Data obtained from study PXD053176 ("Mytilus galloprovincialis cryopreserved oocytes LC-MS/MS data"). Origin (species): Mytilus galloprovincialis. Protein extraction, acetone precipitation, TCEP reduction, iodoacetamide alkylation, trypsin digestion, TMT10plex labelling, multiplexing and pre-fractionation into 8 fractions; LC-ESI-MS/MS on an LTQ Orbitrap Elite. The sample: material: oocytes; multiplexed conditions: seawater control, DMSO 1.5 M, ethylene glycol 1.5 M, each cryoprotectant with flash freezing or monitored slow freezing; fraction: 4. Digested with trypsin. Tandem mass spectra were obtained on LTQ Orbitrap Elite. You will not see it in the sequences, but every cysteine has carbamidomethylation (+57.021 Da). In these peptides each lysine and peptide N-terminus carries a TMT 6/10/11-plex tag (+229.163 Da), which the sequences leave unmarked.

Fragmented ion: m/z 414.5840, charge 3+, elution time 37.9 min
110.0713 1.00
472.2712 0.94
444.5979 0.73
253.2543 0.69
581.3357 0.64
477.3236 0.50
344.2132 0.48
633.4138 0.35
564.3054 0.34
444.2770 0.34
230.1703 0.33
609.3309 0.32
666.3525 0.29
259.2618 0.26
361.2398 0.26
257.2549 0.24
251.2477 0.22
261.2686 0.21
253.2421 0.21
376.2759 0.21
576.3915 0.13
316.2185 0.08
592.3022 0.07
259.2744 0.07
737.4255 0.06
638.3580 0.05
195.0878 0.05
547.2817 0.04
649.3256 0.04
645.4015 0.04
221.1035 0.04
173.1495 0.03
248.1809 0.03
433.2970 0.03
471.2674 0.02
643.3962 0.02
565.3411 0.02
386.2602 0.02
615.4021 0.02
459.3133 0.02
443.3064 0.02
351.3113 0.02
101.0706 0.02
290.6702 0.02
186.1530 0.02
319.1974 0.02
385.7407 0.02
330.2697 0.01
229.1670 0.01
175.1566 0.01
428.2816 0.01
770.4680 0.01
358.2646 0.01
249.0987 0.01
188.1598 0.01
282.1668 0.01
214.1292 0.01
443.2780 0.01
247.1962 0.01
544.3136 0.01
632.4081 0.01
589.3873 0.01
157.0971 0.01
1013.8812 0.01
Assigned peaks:
m/z 110.0713: imm H
m/z 472.2712: b(2)
m/z 581.3357: a(3)
m/z 477.3236: y(2)
m/z 344.2132: b(1)
m/z 633.4138: y(4)
m/z 444.2770: a(2)
m/z 230.1703: cleaved tag
m/z 609.3309: b(3)
m/z 666.3525: b(4)
m/z 376.2759: y(1)
m/z 576.3915: y(3)
m/z 316.2185: a(1)
m/z 592.3022: b(3)-NH3
m/z 638.3580: a(4)
m/z 195.0878: int. HG
m/z 649.3256: b(4)-NH3
m/z 615.4021: y(4)-H2O
m/z 459.3133: y(2)-H2O
m/z 101.0706: imm Q
m/z 385.7407: y(5) 2+
m/z 770.4680: y(5)
m/z 358.2646: y(1)-H2O
m/z 157.0971: int. GV
Best hit: NQHGVTK, 0.99
Mods: only the fixed ones | Formula: C48[13C]8H94N14[15N]2O15 | Calculated mass: 1240.7294 Da | Bond coverage: 6 of 6 | Source protein: Proteasome subunit beta (MGAL_10B001090, A0A8B6C1U6) | Protein's organism: Mytilus galloprovincialis